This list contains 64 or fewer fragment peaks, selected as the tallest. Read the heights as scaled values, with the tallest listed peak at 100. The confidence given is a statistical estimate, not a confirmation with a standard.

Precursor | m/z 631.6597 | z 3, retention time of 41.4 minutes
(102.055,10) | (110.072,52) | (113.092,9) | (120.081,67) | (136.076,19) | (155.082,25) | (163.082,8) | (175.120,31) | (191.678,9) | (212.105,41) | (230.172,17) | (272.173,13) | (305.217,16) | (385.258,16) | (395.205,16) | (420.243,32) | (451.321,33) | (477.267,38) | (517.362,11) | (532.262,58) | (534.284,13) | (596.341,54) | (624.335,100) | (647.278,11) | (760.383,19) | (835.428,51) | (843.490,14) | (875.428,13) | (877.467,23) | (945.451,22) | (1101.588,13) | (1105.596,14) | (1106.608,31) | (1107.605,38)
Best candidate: [TMTpro]-DGFPGGLANLDHYGR
ID confidence: 99%
Not ruled out: -
Modified residues: a TMTpro tag on the N-terminus
Precursor error: +3.8 ppm
Share of listed intensity explained: 70%
Backbone bonds with an ion: 10 of 14
From protein: Clavesin-2 (Clvs2, Q8BG92)
Protein positions: 102-116
Species: Mus musculus
Neutral mass: 1891.957 Da
Annotation: 175.120 -> y1 | 395.205 -> y3 | 532.262 -> y4 | 647.278 -> y5 | 760.383 -> y6 | 945.451 -> y8 | 420.243 -> b1 | 477.267 -> b2 | 624.335 -> b3 | 835.428 -> b6 | 596.341 -> a3 | 155.082 -> internal PG | 212.105 -> internal PGG | 110.072 -> imm. H | 120.081 -> imm. F | 136.076 -> imm. Y | 305.217 -> tag ion

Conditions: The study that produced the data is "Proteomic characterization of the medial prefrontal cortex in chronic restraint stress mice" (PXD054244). Species of origin: Mus musculus. Conditions of this sample: material: medial prefrontal cortex. Proteins were cut into peptides with trypsin. Instrument | Orbitrap Fusion Lumos.